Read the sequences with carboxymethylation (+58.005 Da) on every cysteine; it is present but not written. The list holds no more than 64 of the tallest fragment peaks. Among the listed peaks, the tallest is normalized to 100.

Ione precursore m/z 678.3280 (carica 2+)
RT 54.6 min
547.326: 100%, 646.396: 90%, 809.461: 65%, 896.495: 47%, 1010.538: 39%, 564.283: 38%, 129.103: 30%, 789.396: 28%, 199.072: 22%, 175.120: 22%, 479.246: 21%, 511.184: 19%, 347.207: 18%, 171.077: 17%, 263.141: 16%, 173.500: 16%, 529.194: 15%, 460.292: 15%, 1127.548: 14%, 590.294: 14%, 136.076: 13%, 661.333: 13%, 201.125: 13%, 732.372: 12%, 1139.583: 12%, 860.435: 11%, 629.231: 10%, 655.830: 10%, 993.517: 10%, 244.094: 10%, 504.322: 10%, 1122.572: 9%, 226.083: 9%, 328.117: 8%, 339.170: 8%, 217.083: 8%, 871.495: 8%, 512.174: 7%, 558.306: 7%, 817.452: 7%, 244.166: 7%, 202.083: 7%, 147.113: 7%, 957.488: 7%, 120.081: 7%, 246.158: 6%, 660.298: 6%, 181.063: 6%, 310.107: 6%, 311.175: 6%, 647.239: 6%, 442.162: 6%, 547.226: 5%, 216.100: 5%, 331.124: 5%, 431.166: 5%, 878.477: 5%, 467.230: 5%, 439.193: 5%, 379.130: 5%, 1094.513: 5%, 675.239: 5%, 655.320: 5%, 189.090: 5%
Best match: ESENSYVSLTAR (0.99)
Chemical formula: C56H90N16O23 | Calculated mass: 1354.6365 Da | Share of listed intensity explained: 58% | Cleavages seen: 10 of 11 | Order not fixed by the main ion series: E1-S2
Marked peaks:
547.326: 100% y5, 646.396: 90% y6, 809.461: 65% y7, 896.495: 47% y8, 1010.538: 39% y9, 564.283: 38% unknown, 129.103: 30% unknown, 789.396: 28% unknown, 199.072: 22% b2-H2O, 175.120: 22% y1, 479.246: 21% unknown, 511.184: 19% unknown, 347.207: 18% y3, 171.077: 17% unknown, 263.141: 16% internal YV, 173.500: 16% unknown, 529.194: 15% b5-H2O, 460.292: 15% y4, 1127.548: 14% unknown, 590.294: 14% unknown, 136.076: 13% imm Y, 661.333: 13% unknown, 201.125: 13% internal SL, 732.372: 12% unknown, 1139.583: 12% y10, 860.435: 11% unknown, 629.231: 10% unknown, 655.830: 10% unknown, 993.517: 10% y9-NH3, 244.094: 10% internal EN, 504.322: 10% unknown, 1122.572: 9% unknown, 226.083: 9% internal EN-H2O, 328.117: 8% b3-H2O, 339.170: 8% unknown, 217.083: 8% b2, 871.495: 8% unknown, 512.174: 7% unknown, 558.306: 7% unknown, 817.452: 7% unknown, 244.166: 7% unknown, 202.083: 7% internal NS, 147.113: 7% unknown, 957.488: 7% unknown, 120.081: 7% unknown, 246.158: 6% y2, 660.298: 6% unknown, 181.063: 6% unknown, 310.107: 6% unknown, 311.175: 6% unknown, 647.239: 6% unknown, 442.162: 6% b4-H2O, 547.226: 5% unknown, 216.100: 5% internal EN-CO, 331.124: 5% unknown, 431.166: 5% unknown, 878.477: 5% y8-H2O, 467.230: 5% unknown, 439.193: 5% unknown, 379.130: 5% unknown, 1094.513: 5% unknown, 675.239: 5% unknown, 655.320: 5% unknown, 189.090: 5% a2

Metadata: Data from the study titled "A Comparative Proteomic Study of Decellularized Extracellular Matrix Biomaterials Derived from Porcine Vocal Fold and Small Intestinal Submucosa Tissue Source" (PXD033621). The sample material stems from Sus scrofa. The sample: material: small intestinal submucosa; treatment: decellularized (commercial). The digestion used trypsin. Run on Orbitrap Fusion.